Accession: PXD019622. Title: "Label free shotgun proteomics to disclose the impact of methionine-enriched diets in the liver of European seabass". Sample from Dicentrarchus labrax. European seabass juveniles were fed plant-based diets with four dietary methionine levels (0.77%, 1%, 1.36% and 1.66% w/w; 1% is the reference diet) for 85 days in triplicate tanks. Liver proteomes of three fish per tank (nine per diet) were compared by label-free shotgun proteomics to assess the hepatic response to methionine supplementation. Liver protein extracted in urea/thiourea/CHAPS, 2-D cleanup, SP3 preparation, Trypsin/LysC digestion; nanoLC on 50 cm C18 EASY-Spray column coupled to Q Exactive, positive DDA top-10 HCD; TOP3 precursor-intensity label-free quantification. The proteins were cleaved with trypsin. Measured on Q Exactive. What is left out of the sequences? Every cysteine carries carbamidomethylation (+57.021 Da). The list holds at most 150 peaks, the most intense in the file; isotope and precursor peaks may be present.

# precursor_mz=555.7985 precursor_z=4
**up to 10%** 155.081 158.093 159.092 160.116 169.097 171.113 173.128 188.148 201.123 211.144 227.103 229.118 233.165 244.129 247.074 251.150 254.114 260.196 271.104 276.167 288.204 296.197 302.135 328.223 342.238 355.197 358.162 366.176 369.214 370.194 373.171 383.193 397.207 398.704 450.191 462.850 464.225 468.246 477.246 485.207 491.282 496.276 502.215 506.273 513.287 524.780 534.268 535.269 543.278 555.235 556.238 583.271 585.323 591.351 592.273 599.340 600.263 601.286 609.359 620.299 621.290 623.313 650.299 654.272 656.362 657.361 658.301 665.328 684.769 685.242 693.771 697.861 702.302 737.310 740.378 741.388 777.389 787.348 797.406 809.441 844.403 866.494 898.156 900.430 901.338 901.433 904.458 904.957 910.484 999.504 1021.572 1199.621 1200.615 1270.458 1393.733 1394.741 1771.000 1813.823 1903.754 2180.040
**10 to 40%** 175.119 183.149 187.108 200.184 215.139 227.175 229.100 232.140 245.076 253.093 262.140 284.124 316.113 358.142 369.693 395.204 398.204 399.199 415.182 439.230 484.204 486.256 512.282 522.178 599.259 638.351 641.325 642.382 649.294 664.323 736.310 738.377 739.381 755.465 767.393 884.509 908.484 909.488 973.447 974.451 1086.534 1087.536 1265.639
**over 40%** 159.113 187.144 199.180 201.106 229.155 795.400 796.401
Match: LLSVDEAVKDELIGPELHDK
Probability correct: 99%
Runners-up: none
Elemental formula: C98H162N24O34 | Precursor mass error: -1.6 ppm | Bond coverage: 12 of 19 | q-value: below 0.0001
Interpreted peaks: 262.14 y2+, 399.20 y3+, 512.28 y4+, 641.33 y5+, 738.38 y6+, 369.69 y6++, 795.40 y7+, 398.20 y7++, 908.48 y8+, 1021.57 y9+, 1265.64 y11+, 1393.73 y12+, 904.46 y16++, 227.18 b2+, 1199.62 b11+, 244.13 y2-H2O+, 623.31 y5-H2O+, 777.39 y7-H2O+, 296.20 b3-H2O+, 809.44 b8-H2O+, 199.18 a2+, 284.12 int(GPE), 302.14 int(SVD), 316.11 int(DEA), 358.16 int(DEL), 366.18 int(LHD), 373.17 int(KDE), 397.21 int(IGPE), 415.18 int(VDEA), 477.25 int(PELH), 486.26 int(KDEL), 592.27 int(PELHD), 200.18 a2+ M+1, 370.19 y6++ M+1, 398.70 y7++ M+1, 513.29 y4+ M+1, 739.38 y6+ M+1, 740.38 y6+ M+2, 796.40 y7+ M+1, 797.41 y7+ M+2, 904.96 y16++ M+1, 909.49 y8+ M+1, 910.48 y8+ M+2, 1200.62 b11+ M+1, 1394.74 y12+ M+1